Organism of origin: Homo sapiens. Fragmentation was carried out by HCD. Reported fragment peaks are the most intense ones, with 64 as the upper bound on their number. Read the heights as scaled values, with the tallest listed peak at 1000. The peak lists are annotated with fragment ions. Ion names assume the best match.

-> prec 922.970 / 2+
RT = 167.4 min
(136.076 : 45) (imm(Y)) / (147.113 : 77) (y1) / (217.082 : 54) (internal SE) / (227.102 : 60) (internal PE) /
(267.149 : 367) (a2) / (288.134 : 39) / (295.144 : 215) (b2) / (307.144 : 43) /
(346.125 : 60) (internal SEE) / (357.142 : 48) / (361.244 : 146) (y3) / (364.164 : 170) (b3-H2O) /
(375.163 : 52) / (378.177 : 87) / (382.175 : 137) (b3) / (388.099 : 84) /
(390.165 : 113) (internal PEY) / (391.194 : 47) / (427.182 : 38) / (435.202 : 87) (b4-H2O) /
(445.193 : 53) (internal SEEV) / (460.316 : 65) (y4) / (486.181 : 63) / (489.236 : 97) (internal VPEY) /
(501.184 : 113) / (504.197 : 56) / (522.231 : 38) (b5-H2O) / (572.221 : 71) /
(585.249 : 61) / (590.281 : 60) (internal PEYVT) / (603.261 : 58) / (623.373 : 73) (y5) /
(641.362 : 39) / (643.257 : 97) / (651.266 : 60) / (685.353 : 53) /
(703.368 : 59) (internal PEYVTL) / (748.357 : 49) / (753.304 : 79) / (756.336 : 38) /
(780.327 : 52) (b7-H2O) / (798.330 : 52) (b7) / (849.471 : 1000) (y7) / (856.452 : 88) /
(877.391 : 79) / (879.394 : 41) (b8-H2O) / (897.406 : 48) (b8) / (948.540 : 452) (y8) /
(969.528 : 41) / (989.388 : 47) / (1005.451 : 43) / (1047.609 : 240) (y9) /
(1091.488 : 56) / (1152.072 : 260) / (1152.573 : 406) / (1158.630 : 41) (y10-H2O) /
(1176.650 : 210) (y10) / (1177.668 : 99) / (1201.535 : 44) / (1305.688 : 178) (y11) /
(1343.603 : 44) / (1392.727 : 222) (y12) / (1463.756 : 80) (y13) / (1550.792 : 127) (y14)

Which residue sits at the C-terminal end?
Lysine (K).

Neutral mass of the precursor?
Applying (m/z − 1.00728) × 2 yields 1843.925 Da.

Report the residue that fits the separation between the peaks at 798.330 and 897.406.
The gap equals 99.076 and corresponds to valine (V), which has a residue mass of 99.068.

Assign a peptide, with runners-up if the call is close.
{"FFSASEEVVPEYVTLK": "very strong"}